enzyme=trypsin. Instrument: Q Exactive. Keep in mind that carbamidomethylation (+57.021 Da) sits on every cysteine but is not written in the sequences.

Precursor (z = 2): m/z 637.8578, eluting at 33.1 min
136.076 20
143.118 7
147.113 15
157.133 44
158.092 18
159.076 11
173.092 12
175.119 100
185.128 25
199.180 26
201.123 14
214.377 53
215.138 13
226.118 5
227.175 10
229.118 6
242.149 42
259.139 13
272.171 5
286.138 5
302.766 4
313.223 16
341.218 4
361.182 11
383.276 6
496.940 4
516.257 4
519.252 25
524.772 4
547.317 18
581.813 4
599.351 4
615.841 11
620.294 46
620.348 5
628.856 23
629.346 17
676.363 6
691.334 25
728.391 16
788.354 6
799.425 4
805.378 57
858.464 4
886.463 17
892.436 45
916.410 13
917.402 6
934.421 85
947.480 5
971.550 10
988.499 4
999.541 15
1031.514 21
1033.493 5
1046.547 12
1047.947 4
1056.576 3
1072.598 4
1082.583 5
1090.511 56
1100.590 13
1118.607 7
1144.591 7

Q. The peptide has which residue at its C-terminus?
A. R, arginine.

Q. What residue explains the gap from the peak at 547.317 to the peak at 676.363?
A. Here the gap is 129.046, a match for glutamate (E) with its residue mass of 129.043.

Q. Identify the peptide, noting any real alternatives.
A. LLRSEEASLTR
Est. probability: 99%

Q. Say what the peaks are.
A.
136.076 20 ?
143.118 7 ?
147.113 15 ?
157.133 44 ?
158.092 18 y1-NH3
159.076 11 ?
173.092 12 ?
175.119 100 y1
185.128 25 ?
199.180 26 a2
201.123 14 ?
214.377 53 ?
215.138 13 ?
226.118 5 ?
227.175 10 b2
229.118 6 ?
242.149 42 ?
259.139 13 y2-NH3
272.171 5 ?
286.138 5 ?
302.766 4 ?
313.223 16 ?
341.218 4 ?
361.182 11 ?
383.276 6 b3
496.940 4 ?
516.257 4 y9-NH3^2+
519.252 25 ?
524.772 4 y9^2+
547.317 18 y5
581.813 4 ?
599.351 4 b5
615.841 11 ?
620.294 46 ?
620.348 5 ?
628.856 23 prec-H2O^2+
629.346 17 prec-NH3^2+
676.363 6 y6
691.334 25 ?
728.391 16 b6
788.354 6 ?
799.425 4 b7
805.378 57 ?
858.464 4 a8
886.463 17 b8
892.436 45 y8
916.410 13 ?
917.402 6 ?
934.421 85 ?
947.480 5 ?
971.550 10 a9
988.499 4 ?
999.541 15 b9
1031.514 21 y9-NH3
1033.493 5 ?
1046.547 12 ?
1047.947 4 ?
1056.576 3 ?
1072.598 4 a10
1082.583 5 b10-H2O
1090.511 56 ?
1100.590 13 b10
1118.607 7 ?
1144.591 7 y10-NH3

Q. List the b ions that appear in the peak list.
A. b2, b3, b5, b6, b7, b8, b9 and b10.

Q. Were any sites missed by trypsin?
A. The enzyme failed to cut after R3, giving a count of 1.